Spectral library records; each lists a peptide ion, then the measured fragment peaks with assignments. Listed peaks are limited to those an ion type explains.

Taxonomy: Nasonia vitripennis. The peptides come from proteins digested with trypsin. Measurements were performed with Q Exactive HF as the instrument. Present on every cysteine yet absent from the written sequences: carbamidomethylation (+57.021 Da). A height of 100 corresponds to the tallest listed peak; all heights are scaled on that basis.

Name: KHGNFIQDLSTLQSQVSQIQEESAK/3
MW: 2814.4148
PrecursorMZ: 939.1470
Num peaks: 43
216.10 15 int. QS
218.15 6 y2
242.15 9 int. IQ
266.16 6 b2
305.18 13 y3
434.22 12 y4
470.73 9 b8 2+
527.28 13 b9 2+
563.27 15 y5
584.30 9 b5
612.31 20 b11-H2O 2+
621.32 10 b11 2+
668.85 11 b12-H2O 2+
674.30 7 y6-NH3
677.86 10 b12 2+
691.32 26 y6
697.38 12 b6
741.89 19 b13 2+
776.40 8 b14-H2O 2+
785.40 11 b14 2+
804.41 26 y7
825.44 10 b7
840.42 11 b15-H2O 2+
849.44 46 b15 2+
898.97 11 b16 2+
899.47 16 b16 2+ M+1
915.44 7 y8-NH3
932.47 16 y8
1019.50 100 y9
1053.55 21 b9
1118.57 51 y10
1140.58 13 b10
1223.63 8 b11-H2O
1229.60 9 y11-NH3
1241.63 13 b11
1246.63 18 y11
1299.66 15 b23 2+
1333.66 50 y12
1336.69 7 b12-H2O
1354.71 24 b12
1444.69 16 y13-NH3
1461.72 20 y13
1482.78 13 b13
Match probability: 99%

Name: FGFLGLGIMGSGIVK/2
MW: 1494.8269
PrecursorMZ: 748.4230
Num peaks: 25
120.08 100 immonium F
129.10 18 y1-H2O
130.09 6 y1-NH3
143.12 5 int. LG-CO
147.11 11 y1
171.11 5 int. LG
177.10 4 a2
205.10 16 b2
233.16 18 int. FL-CO
246.18 6 y2
261.16 13 int. FL
318.18 7 int. GFL
352.16 30 b3
375.20 5 int. GFLG
416.29 5 y4
494.27 7 a5
503.32 4 y5
522.27 4 b5
560.34 13 y6
691.38 18 y7
804.47 8 y8
861.48 37 y9
974.57 10 y10
1031.59 38 y11
1144.68 8 y12
Match probability: 99%